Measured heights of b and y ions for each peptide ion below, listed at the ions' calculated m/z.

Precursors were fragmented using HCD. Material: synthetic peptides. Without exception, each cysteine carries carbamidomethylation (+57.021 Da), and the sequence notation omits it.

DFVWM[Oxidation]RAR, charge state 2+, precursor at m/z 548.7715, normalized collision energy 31
-----
175.119 (230) = y1
246.156 (61) = y2
263.103 (569) = b2
362.171 (169) = b3
368.190 (61) = y5++
402.257 (61) = y3
417.724 (61) = y6++
491.258 (999) = y7++
735.372 (31) = y5
851.387 (31) = b6
922.424 (46) = b7
-----

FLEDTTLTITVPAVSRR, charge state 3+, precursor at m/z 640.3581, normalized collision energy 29
-----
175.119 (20) = y1
261.160 (170) = b2
343.209 (20) = y6++
390.202 (30) = b3
443.267 (20) = y8++
499.809 (30) = y9++
505.229 (10) = b4
550.333 (100) = y10++
606.875 (90) = y11++
657.399 (140) = y12++
685.410 (40) = y6
707.922 (230) = y13++
765.436 (380) = y14++
829.957 (999) = y15++
885.526 (10) = y8
886.499 (140) = y16++
-----

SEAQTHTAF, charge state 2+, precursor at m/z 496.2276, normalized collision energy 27
-----
166.086 (330) = y1
217.082 (999) = b2
237.123 (50) = y2
288.119 (130) = b3
338.171 (20) = y3
352.672 (10) = y6++
378.170 (60) = b7++
388.190 (90) = y7++
413.688 (40) = b8++
416.178 (20) = b4
452.712 (10) = y8++
475.230 (110) = y4
517.225 (10) = b5
576.278 (220) = y5
654.284 (30) = b6
704.336 (180) = y6
755.332 (60) = b7
775.373 (909) = y7
826.369 (150) = b8
904.416 (20) = y8
-----

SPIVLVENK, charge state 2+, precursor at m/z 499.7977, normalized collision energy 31
-----
147.113 (60) = y1
185.092 (500) = b2
261.156 (400) = y2
298.176 (460) = b3
390.198 (250) = y3
397.245 (210) = b4
456.282 (270) = y8++
489.267 (370) = y4
510.329 (80) = b5
602.351 (749) = y5
609.397 (20) = b6
701.419 (999) = y6
738.440 (10) = b7
814.503 (480) = y7
911.556 (30) = y8
-----